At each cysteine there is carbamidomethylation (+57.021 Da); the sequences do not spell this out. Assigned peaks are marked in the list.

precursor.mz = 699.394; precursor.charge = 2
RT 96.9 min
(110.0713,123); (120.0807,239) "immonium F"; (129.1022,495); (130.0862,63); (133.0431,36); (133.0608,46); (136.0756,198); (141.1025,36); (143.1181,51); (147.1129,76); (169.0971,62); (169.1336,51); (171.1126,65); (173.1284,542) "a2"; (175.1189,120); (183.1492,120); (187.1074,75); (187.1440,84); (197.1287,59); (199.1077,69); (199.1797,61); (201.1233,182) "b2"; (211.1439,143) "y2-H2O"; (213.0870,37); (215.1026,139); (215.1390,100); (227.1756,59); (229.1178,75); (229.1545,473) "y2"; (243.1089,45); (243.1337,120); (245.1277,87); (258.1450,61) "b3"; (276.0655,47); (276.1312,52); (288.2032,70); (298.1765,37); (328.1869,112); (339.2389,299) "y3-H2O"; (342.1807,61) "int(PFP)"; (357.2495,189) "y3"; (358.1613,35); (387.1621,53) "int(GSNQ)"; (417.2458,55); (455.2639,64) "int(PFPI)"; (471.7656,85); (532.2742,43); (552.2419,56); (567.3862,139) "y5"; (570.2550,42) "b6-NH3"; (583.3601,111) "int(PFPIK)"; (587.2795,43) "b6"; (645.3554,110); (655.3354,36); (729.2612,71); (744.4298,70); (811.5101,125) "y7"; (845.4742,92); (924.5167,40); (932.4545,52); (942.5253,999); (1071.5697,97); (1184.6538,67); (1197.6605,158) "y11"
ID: SIGSNQPFPIKPL
Assignment confidence: firm, 99%
Other possibilities: none in contention
Chemical formula: C65H104N16O18
Calculated mass: 1396.7715 Da
Matched intensity: 38%
Bonds covered: 6 of 12
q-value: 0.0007
Protein match: Palmitoyltransferase ZDHHC20 (ZDHHC20, Q0VC89)
Position in protein: 315-327

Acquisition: The sample was prepared from Bos taurus. Conditions of this sample: material: rod outer segment membranes. For digestion, trypsin was used. The mass spectrometer used was Orbitrap Exploris 480, with HCD as the fragmentation method.